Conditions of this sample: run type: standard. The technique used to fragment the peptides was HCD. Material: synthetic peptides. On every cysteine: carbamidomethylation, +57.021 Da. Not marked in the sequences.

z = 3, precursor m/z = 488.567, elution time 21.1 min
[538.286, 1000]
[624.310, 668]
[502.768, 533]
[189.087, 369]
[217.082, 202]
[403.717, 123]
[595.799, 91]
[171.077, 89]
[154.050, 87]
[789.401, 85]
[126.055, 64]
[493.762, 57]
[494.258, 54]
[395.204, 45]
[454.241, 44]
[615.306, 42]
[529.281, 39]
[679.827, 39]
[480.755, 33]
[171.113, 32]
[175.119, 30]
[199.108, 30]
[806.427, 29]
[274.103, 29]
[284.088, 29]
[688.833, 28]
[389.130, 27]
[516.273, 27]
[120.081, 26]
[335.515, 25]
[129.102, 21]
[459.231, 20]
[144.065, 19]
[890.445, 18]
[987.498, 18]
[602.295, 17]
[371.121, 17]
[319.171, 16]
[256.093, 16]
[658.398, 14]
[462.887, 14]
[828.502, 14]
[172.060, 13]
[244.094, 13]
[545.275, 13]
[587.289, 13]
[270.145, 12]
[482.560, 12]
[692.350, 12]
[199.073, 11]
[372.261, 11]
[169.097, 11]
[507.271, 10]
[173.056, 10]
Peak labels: 120.081 = imm(F); 169.097 = internal AP; 171.113 = internal PT-CO; 173.056 = internal GD; 175.119 = y1; 189.087 = a2; 199.073 = b2-H2O; 199.108 = internal PT; 217.082 = b2; 244.094 = internal GDA; 256.093 = b3-H2O; 270.145 = internal APT; 274.103 = b3; 319.171 = y3; 371.121 = b4-H2O; 389.130 = b4; 395.204 = y7-NH3++; 403.717 = y7++; 454.241 = y8++; 482.560 = precursor-H2O+++; 493.762 = y9-H2O++; 494.258 = y9-NH3++; 502.768 = y9++; 529.281 = y10-H2O++; 538.286 = y10++; 545.275 = y5-NH3; 587.289 = y11-NH3++; 595.799 = y11++; 615.306 = y12-H2O++; 624.310 = y12++; 679.827 = y13-H2O++; 688.833 = y13++; 692.350 = y6-NH3; 789.401 = y7-NH3; 806.427 = y7; 890.445 = y8-NH3; 987.498 = y9-NH3
Sequence: SEGDAPTPFSRGSR, 0.99
Elemental formula: C60H94N20O23 | Theoretical neutral mass: 1462.6801 Da | Share of listed intensity explained: 88% | Backbone bonds with an ion: 9 of 13 | Observed mass: 1462.679 Da